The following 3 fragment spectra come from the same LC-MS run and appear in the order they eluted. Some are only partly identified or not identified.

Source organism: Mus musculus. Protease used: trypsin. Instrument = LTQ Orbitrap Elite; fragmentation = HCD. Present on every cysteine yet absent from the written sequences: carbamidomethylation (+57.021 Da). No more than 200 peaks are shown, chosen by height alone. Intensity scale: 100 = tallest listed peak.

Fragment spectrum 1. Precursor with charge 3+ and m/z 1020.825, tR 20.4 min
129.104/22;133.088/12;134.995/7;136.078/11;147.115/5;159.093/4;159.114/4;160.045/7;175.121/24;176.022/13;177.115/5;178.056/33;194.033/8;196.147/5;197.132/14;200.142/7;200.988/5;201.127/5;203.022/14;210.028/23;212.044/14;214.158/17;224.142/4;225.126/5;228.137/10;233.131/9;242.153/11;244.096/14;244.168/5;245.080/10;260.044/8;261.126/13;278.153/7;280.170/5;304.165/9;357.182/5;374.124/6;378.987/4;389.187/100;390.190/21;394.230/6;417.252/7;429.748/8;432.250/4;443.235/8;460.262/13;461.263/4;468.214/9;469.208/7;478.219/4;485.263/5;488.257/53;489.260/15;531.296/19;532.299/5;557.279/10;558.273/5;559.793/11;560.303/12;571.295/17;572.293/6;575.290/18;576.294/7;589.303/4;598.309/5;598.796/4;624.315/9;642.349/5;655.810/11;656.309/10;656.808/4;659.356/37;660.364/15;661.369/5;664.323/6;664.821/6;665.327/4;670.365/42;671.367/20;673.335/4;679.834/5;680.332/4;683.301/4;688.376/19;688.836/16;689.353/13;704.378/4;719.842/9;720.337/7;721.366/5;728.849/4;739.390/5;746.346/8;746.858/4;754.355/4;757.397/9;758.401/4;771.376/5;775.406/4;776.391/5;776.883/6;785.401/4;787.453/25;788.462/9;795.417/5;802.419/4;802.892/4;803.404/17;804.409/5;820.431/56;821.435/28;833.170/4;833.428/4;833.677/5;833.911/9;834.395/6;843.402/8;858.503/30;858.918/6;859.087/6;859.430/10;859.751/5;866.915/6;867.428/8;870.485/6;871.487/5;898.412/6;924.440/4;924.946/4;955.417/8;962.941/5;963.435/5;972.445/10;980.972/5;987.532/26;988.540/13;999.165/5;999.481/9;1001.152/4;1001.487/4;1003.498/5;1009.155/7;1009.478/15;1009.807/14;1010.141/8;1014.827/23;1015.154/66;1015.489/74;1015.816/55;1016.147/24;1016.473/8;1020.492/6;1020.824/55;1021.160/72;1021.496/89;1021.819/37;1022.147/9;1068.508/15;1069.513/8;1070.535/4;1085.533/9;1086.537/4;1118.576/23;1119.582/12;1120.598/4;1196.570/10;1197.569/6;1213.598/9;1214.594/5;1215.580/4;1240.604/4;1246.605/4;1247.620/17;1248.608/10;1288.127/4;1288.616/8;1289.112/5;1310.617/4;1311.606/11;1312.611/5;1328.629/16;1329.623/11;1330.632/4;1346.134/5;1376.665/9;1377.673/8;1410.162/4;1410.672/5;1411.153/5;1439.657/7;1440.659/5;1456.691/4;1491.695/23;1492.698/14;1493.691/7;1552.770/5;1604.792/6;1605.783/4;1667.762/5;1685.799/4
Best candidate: QLEDERNSLQDQLDEEMEAKQNLER (confidence 0.90)
Chemical formula: C123H202N38O51S; Monoisotopic mass: 3059.4102 Da
Assigned peaks: 175.121 is y1, 214.158 is a2, 224.142 is b2-H2O, 225.126 is b2-NH3, 242.153 is b2, 304.165 is y2, 357.182 is int LQD, 374.124 is int EDE, 394.230 is y6(2+), 417.252 is y3, 429.748 is y7(2+), 468.214 is b4-H2O, 478.219 is b8-NH3(2+), 485.263 is y8-H2O(2+), 531.296 is y4, 532.299 is y4 isotope, 559.793 is y9(2+), 624.315 is y10(2+), 655.810 is b11-H2O(2+), 656.309 is b11-H2O(2+) isotope, 656.808 is b11-H2O(2+) 2nd isotope, 659.356 is y5, 660.364 is y5 isotope, 661.369 is y5 2nd isotope, 664.821 is b11(2+), 665.327 is b11(2+) isotope, 679.834 is y11-H2O(2+), 680.332 is y11-H2O(2+) isotope, 688.836 is y11(2+), 719.842 is b12-H2O(2+), 728.849 is b12(2+), 746.346 is y12(2+), 771.376 is b6, 776.391 is b13-H2O(2+), 776.883 is b13-NH3(2+), 787.453 is y6, 788.462 is y6 isotope, 802.892 is y13(2+), 834.395 is b14-NH3(2+), 898.412 is b15-H2O(2+), 924.440 is y15(2+), 924.946 is y15(2+) isotope, 955.417 is b8-NH3, 962.941 is b16-H2O(2+), 963.435 is b16-H2O(2+) isotope, 972.445 is b8, 987.532 is y8, 988.540 is y8 isotope, 1014.827 is precursor-H2O(3+), 1015.154 is precursor-NH3(3+), 1015.489 is precursor-NH3(3+) isotope, 1015.816 is precursor-NH3(3+) 2nd isotope, 1016.147 is precursor-NH3(3+) 3rd isotope, 1020.824 is precursor(3+), 1021.160 is precursor(3+) isotope, 1021.496 is precursor(3+) 2nd isotope, 1068.508 is b9-NH3, 1069.513 is b9-NH3 isotope, 1085.533 is b9, 1086.537 is b9 isotope, 1118.576 is y9, 1119.582 is y9 isotope, 1196.570 is b10-NH3, 1197.569 is b10-NH3 isotope, 1213.598 is b10, 1214.594 is b10 isotope, 1247.620 is y10, 1288.127 is y21(2+), 1310.617 is b11-H2O, 1311.606 is b11-NH3, 1312.611 is b11-NH3 isotope, 1328.629 is b11, 1329.623 is b11 isotope, 1330.632 is b11 2nd isotope, 1376.665 is y11, 1377.673 is y11 isotope, 1410.162 is y23(2+), 1410.672 is y23(2+) isotope, 1439.657 is b12-NH3, 1440.659 is b12-NH3 isotope, 1456.691 is b12, 1491.695 is y12, 1492.698 is y12 isotope, 1493.691 is y12 2nd isotope, 1604.792 is y13, 1605.783 is y13 isotope, 1667.762 is b14-NH3

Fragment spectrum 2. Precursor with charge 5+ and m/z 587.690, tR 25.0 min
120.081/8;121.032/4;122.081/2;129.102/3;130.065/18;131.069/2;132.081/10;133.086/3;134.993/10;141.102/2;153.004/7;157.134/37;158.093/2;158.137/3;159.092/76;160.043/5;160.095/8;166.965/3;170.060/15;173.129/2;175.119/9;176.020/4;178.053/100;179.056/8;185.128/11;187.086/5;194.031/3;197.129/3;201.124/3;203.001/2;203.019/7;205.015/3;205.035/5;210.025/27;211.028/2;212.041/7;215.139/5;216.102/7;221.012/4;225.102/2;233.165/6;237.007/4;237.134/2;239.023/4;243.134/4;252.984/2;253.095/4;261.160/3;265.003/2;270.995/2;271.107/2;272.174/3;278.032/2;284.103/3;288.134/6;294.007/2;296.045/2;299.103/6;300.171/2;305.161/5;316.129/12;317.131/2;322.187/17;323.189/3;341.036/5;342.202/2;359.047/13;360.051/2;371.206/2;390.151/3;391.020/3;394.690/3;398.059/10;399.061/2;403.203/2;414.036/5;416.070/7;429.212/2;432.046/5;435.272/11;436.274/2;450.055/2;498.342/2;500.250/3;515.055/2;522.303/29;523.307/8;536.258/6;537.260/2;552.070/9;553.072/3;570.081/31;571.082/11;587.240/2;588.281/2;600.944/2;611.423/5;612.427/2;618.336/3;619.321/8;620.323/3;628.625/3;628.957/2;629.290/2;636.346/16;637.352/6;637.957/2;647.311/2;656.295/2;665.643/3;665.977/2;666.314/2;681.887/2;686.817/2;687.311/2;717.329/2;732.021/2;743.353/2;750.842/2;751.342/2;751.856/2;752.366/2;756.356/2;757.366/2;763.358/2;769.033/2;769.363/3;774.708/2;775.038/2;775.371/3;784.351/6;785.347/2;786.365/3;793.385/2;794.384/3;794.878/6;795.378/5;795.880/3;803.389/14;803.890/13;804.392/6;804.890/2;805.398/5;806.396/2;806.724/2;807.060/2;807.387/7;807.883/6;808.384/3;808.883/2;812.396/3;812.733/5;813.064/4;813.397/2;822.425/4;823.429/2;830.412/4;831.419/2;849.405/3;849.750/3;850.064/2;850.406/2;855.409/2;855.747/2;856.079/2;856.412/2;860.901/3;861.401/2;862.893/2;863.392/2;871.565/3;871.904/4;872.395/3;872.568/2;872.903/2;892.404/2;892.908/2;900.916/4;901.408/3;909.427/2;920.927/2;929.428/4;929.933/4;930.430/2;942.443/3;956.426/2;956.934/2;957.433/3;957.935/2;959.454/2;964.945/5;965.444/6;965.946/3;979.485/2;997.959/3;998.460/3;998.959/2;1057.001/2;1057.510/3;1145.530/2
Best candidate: ALWEIEVVHHDPCRGGAGQWNSLFR (confidence 0.99)
Chemical formula: C131H192N40O36S; Monoisotopic mass: 2933.4144 Da
Assigned peaks: 120.081 is F immonium, 157.134 is a2, 158.093 is y1-NH3, 158.137 is a2 isotope, 159.092 is W immonium, 160.095 is W immonium isotope, 175.119 is y1, 185.128 is b2, 305.161 is y2-NH3, 322.187 is y2, 323.189 is y2 isotope, 342.202 is int IEV, 371.206 is b3, 390.151 is int HHD, 403.203 is y6-NH3(2+), 429.212 is int LWE, 435.272 is y3, 436.274 is y3 isotope, 500.250 is b4, 522.303 is y4, 523.307 is y4 isotope, 618.336 is y5-H2O, 619.321 is y5-NH3, 620.323 is y5-NH3 isotope, 636.346 is y5, 637.352 is y5 isotope, 665.643 is y17(3+), 665.977 is y17(3+) isotope, 666.314 is y17(3+) 2nd isotope, 774.708 is y20(3+), 775.038 is y20(3+) isotope, 775.371 is y20(3+) 2nd isotope, 794.384 is y14-H2O(2+), 794.878 is y14-NH3(2+), 795.378 is y14-NH3(2+) isotope, 795.880 is y14-NH3(2+) 2nd isotope, 803.389 is y14(2+), 803.890 is y14(2+) isotope, 804.392 is y14(2+) 2nd isotope, 804.890 is y14(2+) 3rd isotope, 812.396 is y21(3+), 812.733 is y21(3+) isotope, 813.064 is y21(3+) 2nd isotope, 813.397 is y21(3+) 3rd isotope, 822.425 is y6, 823.429 is y6 isotope, 855.409 is y22(3+), 855.747 is y22(3+) isotope, 856.079 is y22(3+) 2nd isotope, 856.412 is y22(3+) 3rd isotope, 860.901 is y15(2+), 861.401 is y15(2+) isotope, 929.428 is y16(2+), 929.933 is y16(2+) isotope, 930.430 is y16(2+) 2nd isotope, 997.959 is y17(2+), 998.460 is y17(2+) isotope, 998.959 is y17(2+) 2nd isotope, 1057.001 is b19(2+), 1057.510 is b19(2+) isotope

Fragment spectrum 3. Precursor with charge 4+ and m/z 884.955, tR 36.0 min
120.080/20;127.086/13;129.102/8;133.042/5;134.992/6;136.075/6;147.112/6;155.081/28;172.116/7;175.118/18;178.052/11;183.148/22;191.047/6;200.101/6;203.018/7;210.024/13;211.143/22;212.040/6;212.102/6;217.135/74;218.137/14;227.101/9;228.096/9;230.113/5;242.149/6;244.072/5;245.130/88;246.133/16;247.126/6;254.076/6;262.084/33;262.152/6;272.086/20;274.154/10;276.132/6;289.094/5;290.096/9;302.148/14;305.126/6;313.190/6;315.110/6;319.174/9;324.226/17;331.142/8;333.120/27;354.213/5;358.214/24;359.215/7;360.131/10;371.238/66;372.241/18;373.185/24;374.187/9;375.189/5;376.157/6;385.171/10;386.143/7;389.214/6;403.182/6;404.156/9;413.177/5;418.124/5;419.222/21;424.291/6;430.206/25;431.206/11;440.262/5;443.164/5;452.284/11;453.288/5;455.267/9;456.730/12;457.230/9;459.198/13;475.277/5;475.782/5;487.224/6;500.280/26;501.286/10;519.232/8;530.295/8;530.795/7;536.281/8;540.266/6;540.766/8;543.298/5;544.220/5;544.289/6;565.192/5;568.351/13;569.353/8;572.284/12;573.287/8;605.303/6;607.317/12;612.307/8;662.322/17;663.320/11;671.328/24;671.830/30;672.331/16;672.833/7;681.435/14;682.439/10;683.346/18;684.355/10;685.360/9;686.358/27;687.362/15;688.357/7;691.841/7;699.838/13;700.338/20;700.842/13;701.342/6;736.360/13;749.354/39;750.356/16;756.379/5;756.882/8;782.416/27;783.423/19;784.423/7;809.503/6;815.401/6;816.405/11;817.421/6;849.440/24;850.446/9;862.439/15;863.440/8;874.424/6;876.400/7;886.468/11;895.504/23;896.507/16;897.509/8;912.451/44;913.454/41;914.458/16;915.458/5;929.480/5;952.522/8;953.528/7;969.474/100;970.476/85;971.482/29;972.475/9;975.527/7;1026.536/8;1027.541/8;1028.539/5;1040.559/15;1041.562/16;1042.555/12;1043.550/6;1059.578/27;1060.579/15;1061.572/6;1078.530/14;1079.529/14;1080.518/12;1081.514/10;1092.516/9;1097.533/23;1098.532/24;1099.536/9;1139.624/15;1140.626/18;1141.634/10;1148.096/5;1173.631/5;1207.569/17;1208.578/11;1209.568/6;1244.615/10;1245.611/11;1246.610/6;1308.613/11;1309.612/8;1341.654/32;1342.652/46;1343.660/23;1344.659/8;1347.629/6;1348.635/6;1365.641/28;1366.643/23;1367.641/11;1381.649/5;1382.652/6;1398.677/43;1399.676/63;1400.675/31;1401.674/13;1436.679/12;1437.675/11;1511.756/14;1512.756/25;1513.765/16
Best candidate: DSSITQGPSFAYGELEKQLLQANPILEAFGNAK (confidence 0.60)
Assigned peaks: 120.080 is F immonium, 129.102 is y1-H2O, 136.075 is Y immonium, 147.112 is y1, 272.086 is b3-H2O, 290.096 is b3, 375.189 is a4, 385.171 is b4-H2O, 389.214 is y4, 403.182 is b4, 530.295 is y10(2+), 530.795 is y10(2+) isotope, 536.281 is y5, 607.317 is y6, 736.360 is y7, 849.440 is y8, 850.446 is y8 isotope, 1041.562 is y10-H2O, 1059.578 is y10, 1060.579 is y10 isotope, 1173.631 is y11
Probably co-isolated: MLLPLLGACAVIGPFQGPEWEPVR, 3+, precursor 884.14. Ions: 175.118 is y1, 245.130 is b2, 358.214 is b3, 371.238 is y3, 455.267 is b4, 500.280 is y4, 568.351 is b5, 681.435 is b6, 686.358 is y5, 815.401 is y6, 912.451 is y7, 969.474 is y8, 1040.559 is b10, 1097.533 is y9, 1139.624 is b11, 1341.654 is y11, 1398.677 is y12, 1511.756 is y13